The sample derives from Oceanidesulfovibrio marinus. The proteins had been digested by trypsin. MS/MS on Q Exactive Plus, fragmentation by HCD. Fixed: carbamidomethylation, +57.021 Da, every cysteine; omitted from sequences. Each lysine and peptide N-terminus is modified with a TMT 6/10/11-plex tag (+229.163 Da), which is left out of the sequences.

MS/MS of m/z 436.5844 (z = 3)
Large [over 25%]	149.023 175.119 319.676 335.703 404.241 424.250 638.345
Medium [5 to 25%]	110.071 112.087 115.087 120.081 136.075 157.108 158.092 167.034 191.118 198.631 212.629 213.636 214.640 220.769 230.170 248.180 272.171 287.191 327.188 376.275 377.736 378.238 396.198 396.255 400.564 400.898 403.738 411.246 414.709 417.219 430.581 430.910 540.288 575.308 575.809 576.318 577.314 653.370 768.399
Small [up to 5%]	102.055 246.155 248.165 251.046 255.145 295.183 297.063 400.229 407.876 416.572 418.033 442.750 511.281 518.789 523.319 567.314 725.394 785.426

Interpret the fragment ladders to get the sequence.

Given a precursor m/z of 436.5844 and a charge of 3+, the neutral mass equals 1306.731 Da.

Stepping through the y ions from the C-terminus, beginning from water plus a proton (19.018):
y1 175.119: +156.101 = R
y2 272.171: +97.052 = P
y 785.426: +513.255 = residues left unassigned
Last y ion to MH+: 522.31 = a gap (could be H + R, after taking off the terminal +229.16, in either order)

b ladder from the N-terminus, baseline proton = 1.007:
b1 287.191: +286.184 = G with the terminal +229.16
b2 424.250: +137.059 = H
b3 523.319: +99.069 = V
b4 638.345: +115.026 = D

b 638.345 plus y 272.171 differs from the neutral mass plus two protons by 398.23 = residues left unassigned

From these steps alone: GHVD[398.23 Da]PR.

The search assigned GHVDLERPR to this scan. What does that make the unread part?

- LER: calculated 398.228, observed 398.23
The whole peptide comes to 1306.731 Da, against 1306.731 measured.

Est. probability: 99%
Assignments: {"175.12": "y1", "272.17": "y2", "214.64": "y3++", "335.70": "y5++", "785.43": "y6", "442.75": "y7++", "511.28": "y8++", "287.19": "b1", "424.25": "b2", "212.63": "b2++", "523.32": "b3", "638.35": "b4", "319.68": "b4++", "518.79": "b7++", "567.31": "b8++", "157.11": "y1-H2O", "158.09": "y1-NH3", "255.15": "y2-NH3", "411.25": "y3-NH3", "540.29": "y4-NH3", "653.37": "y5-NH3", "327.19": "y5-NH3++", "768.40": "y6-NH3", "396.26": "a2", "430.58": "prec-H2O+++", "430.91": "prec-NH3+++", "102.06": "imm E", "110.07": "imm H", "112.09": "imm R-NH3", "230.17": "intact tag"}